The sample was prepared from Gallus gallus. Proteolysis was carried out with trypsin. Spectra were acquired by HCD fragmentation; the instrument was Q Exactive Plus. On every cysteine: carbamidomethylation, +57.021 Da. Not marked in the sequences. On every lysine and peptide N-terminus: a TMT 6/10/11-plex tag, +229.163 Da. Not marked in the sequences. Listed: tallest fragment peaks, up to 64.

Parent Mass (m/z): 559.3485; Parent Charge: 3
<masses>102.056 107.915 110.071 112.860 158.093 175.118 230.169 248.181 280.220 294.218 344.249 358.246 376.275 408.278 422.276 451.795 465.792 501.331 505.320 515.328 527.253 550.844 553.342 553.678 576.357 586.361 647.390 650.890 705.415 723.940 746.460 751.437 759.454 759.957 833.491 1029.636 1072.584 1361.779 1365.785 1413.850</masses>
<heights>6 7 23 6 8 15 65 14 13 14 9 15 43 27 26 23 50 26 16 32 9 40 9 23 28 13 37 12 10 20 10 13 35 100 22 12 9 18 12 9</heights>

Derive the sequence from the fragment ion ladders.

The neutral mass calculated from the precursor m/z 559.3485 and charge 3+ is 1675.024 Da.

Take water plus a proton (19.018) as the start and read the y series from the C-terminus:
y1 376.275: +357.257 = K(+229.16)
y2 505.320: +129.045 = E
y3 576.357: +71.037 = A
y4 647.390: +71.033 = A
y5 746.460: +99.070 = V
y6 833.491: +87.031 = S
Beyond the last y ion, up to the whole peptide (MH+): 842.54 = an unread stretch

These singly charged ions give only part of the sequence: <gap 842.54>SVAAEK.

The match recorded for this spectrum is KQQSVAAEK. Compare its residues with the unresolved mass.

Gap 842.54 -> [+229.1629]-K[+229.1629]QQ (842.538)
The whole peptide comes to 1675.024 Da, against 1675.024 measured.

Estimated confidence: high, 99%
Fragment annotation: 102.06 Imm-E | 230.17 cleaved tag | 294.22 b1^2 | 358.25 b2^2 | 376.28 y1 | 422.28 b3^2 | 465.79 b4^2 | 505.32 y2 | 515.33 b5^2 | 550.84 b6^2 | 553.34 prec-18^3 | 553.68 prec-17^3 | 576.36 y3 | 586.36 b7^2 | 647.39 y4 | 650.89 b8^2 | 746.46 y5 | 833.49 y6 | 1029.64 b5 | 1072.58 y8-17